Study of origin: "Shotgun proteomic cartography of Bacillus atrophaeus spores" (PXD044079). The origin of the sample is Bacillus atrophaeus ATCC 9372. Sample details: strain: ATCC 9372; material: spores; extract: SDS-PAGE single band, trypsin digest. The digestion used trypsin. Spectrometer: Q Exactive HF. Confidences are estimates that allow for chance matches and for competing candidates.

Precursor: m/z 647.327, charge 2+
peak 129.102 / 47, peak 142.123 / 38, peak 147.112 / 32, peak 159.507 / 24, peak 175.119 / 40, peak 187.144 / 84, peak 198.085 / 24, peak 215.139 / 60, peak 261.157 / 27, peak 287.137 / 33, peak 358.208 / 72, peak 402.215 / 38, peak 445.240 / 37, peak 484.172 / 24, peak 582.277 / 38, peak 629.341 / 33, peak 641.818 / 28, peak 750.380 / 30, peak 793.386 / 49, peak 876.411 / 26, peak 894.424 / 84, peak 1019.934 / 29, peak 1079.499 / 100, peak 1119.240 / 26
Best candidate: LTGQTFNSSPNK, confident
Calculated monoisotopic mass: 1292.6361 Da
Matched intensity: 67%
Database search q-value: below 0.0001
Source protein: Fumarate hydratase class II (fumC, A0ABM5M0W0)
Protein positions: 251-262
Observed mass: 1292.639 Da
Explained peaks:
1079.499: y10
187.144: a2
894.424: y8
358.208: y3
215.139: b2
793.386: y7
129.102: y1-H2O
582.277: y11-NH3++
445.240: y4
287.137: internal-TGQ
147.112: y1
261.157: y2
876.411: y8-H2O